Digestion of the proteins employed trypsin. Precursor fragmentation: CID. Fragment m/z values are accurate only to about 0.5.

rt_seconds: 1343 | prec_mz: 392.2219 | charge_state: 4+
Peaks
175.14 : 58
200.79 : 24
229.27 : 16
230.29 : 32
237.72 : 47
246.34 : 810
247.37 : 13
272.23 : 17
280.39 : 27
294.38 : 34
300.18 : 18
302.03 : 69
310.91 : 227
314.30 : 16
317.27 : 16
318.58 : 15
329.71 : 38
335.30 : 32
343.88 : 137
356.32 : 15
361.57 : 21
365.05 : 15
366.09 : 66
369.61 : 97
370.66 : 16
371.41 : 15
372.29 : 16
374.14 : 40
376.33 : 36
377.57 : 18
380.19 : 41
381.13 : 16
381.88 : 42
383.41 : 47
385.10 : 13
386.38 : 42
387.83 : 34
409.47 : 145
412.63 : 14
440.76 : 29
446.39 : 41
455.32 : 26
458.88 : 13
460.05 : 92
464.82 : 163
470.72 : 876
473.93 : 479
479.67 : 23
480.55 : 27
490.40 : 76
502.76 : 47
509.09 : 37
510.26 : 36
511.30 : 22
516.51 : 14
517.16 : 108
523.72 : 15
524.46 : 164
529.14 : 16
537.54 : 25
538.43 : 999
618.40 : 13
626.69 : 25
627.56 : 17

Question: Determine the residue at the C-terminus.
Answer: Residue: arginine (R).

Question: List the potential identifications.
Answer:
1. [TMT6plex]-K[TMT6plex]VMEEC[Carbamidomethyl]RR: 0.99

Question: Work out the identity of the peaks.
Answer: y1 at 175.14, y3++ at 246.34, y4++ at 310.91, y6++ at 440.76, y7++ at 490.40, b2++ at 343.88, b3++ at 409.47, b4++ at 473.93, b5++ at 538.43, b4-H2O++ or b7+++ at 464.82

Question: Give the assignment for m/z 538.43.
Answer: The signal at m/z 538.43 corresponds to b5++, namely the first 5 residues (KVMEE), charge 2+.

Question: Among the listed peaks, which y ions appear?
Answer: y1, y3, y4, y6 and y7.

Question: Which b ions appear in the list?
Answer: b2, b3, b4 and b5.

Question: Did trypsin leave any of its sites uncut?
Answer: 2 in total, after K1 and R7.